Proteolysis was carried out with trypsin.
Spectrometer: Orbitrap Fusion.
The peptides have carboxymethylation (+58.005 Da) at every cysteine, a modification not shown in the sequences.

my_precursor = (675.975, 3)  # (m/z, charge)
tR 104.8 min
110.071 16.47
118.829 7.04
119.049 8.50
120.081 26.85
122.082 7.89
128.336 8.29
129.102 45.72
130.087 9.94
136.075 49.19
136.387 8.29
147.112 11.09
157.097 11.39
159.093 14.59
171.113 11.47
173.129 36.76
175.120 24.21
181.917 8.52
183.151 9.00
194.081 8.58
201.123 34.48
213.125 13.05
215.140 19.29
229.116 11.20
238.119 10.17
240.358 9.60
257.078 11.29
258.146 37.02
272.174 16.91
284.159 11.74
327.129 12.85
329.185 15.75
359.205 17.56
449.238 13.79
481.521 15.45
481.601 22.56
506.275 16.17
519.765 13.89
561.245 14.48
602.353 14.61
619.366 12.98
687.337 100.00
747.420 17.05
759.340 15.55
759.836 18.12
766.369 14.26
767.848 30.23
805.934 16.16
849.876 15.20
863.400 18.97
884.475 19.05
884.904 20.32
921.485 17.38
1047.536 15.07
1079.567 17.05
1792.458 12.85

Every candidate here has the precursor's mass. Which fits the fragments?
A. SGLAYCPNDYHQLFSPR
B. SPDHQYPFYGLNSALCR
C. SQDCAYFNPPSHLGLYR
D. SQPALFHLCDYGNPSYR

Best fit: A
Match counts for b and y ions: 13 for A, 1 for B, 1 for C and 1 for D.

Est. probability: 0.99
Assigned peaks: 110.07: Imm-H; 120.08: Imm-F; 136.08: Imm-Y; 171.11: int(GL); 175.12: y1; 258.15: b3; 272.17: y2; 327.13: int(PND); 329.19: b4; 359.21: y3; 506.28: y4; 619.37: y5; 687.34: y11^2+; 747.42: y6; 759.34: y12-NH3^2+; 759.84: y12-NH3^2+ isotope; 767.85: y12^2+; 884.48: y7; 884.90: y14^2+; 1047.54: y8